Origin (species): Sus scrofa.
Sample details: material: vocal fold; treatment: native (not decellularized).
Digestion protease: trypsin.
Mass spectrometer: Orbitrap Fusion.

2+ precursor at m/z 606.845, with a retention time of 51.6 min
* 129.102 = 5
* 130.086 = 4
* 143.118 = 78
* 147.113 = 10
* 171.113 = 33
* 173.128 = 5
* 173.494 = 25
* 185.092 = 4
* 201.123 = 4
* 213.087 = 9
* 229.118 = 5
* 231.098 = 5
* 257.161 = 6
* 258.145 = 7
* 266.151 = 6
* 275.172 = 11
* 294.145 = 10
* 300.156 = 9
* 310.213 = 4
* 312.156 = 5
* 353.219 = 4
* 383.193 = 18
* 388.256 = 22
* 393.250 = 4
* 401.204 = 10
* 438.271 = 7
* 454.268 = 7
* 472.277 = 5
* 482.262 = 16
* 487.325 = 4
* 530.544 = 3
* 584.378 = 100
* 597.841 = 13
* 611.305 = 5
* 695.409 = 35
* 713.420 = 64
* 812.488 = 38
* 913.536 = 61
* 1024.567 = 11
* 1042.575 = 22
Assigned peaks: 147.11 y1 +K, 275.17 y2 +Q, 388.26 y3 +L, 487.33 y4 +V, 584.38 y5 +P, 713.42 y6 +E, 812.49 y7 +V, 913.54 y8 +T, 1042.58 y9 +E, 171.11 b2 +GL, 300.16 b3 +E, 401.20 b4 +T, 129.10 y1-H2O, 130.09 y1-NH3, 257.16 y2-H2O, 258.15 y2-NH3, 695.41 y6-H2O, 1024.57 y9-H2O, 383.19 b4-H2O, 482.26 b5-H2O, 611.31 b6-H2O, 143.12 a2, 597.84 p-H2O^2, 173.13 int TV-CO, 201.12 int TV, 213.09 int ET-H2O, 229.12 int VE, 231.10 int ET, 310.21 int PVL, 438.27 int PVLQ
Rank 1: GLETVEPVLQK
Confidence: 0.99
Modifications: none | Chemical formula: C54H93N13O18 | Theoretical neutral mass: 1211.6762 Da | Explained intensity: 90% | Backbone bonds with an ion: 9 of 10 | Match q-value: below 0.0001 | Measured neutral mass: 1211.675 Da | Order taken from the database: G1-L2